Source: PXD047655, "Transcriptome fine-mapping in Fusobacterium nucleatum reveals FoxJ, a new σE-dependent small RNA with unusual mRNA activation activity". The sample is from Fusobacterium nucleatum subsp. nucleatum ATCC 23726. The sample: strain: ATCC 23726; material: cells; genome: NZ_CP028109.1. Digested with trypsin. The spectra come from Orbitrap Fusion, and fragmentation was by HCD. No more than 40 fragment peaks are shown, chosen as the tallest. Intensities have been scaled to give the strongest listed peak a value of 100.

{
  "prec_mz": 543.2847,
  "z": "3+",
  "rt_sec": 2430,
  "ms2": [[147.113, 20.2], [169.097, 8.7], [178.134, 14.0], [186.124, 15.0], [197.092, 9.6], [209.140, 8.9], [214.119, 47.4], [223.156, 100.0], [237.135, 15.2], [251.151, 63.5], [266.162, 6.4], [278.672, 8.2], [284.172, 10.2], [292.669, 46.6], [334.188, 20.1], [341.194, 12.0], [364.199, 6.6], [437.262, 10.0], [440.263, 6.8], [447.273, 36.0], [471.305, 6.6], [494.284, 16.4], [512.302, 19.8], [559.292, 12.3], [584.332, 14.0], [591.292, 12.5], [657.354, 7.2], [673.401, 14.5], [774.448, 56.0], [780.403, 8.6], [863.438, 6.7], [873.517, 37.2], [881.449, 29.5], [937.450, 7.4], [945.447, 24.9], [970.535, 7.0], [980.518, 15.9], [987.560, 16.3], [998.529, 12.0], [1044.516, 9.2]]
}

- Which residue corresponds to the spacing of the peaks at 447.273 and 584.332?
  The gap comes to 137.059. The residue that fits is histidine (H), residue mass 137.059.

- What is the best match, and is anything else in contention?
  1. HIPVHVTEQM(+15.99)VGHK (99%)

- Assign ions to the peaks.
  147.113: y1; 209.140: internal VH-CO; 223.156: a2; 237.135: internal VH; 251.151: b2; 266.162: y2-H2O; 284.172: y2; 292.669: b5^2; 334.188: internal PVH; 341.194: y3; 440.263: y4; 447.273: b4; 559.292: y10-CH4SO^2; 584.332: b5; 591.292: y10^2; 780.403: y7-CH4SO; 881.449: y8-CH4SO; 945.447: y8; 980.518: y9-CH4SO; 1044.516: y9
Likely interfering peptide: VNVTLRQEK [z=2] - 214.119: b2; 673.401: y5; 774.448: y6; 873.517: y7; 987.560: y8